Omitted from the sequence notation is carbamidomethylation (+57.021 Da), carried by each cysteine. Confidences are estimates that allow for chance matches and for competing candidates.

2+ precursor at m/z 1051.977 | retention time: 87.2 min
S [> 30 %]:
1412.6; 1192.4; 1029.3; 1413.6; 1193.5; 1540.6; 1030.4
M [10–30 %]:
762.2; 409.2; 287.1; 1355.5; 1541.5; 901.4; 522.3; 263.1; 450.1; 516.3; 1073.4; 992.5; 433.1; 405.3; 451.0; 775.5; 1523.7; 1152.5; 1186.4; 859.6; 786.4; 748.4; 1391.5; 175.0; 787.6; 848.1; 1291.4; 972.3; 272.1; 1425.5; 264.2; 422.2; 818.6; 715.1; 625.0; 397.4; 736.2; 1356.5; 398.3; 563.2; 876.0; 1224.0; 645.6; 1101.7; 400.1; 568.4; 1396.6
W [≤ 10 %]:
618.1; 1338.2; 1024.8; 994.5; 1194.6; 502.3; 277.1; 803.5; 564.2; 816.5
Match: GNDYLQGYYGADTYIFSR
Probability correct: 99%
Monoisotopic mass: 2101.9381 Da; Explained intensity: 57%; Cleavages seen: 13 of 17; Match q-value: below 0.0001; Neutral mass: 2101.939 Da; Order not shown by the fragments: G1-D3, T13-Y14, F16-S17
Annotation: 175.0 (y1) | 287.1 (b3) | 409.2 (y3) | 422.2 (a4) | 433.1 (b4-NH3) | 450.1 (b4) | 522.3 (y4) | 563.2 (b5) | 748.4 (b7) | 786.4 (y6) | 901.4 (y7) | 972.3 (y8) | 1029.3 (y9) | 1030.4 (y9 iso1) | 1192.4 (y10) | 1193.5 (y10 iso1) | 1355.5 (y11) | 1356.5 (y11 iso1) | 1412.6 (y12) | 1413.6 (y12 iso1) | 1523.7 (y13-NH3) | 1540.6 (y13) | 1541.5 (y13 iso1)

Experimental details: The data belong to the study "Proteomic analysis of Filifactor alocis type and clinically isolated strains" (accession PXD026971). This sample is of Filifactor alocis origin. Plate-grown cells (FAA, anaerobic, 3 days) suspended in PBS, digested with PreOmics iST kit; nano-LC C18 (EASY-Spray) 110 min gradient, Orbitrap Fusion DDA, HCD ion trap MS/MS; pooled reference sample for Progenesis label-free quantification. The sample: material: cells; medium: fastidious anaerobe agar; time: 3 days; extract: tryptic digest (PreOmics iST). Digestion: trypsin. The fragmentation method was HCD, and the measurements were made on Orbitrap Fusion. Fragment m/z values are accurate only to about 0.5.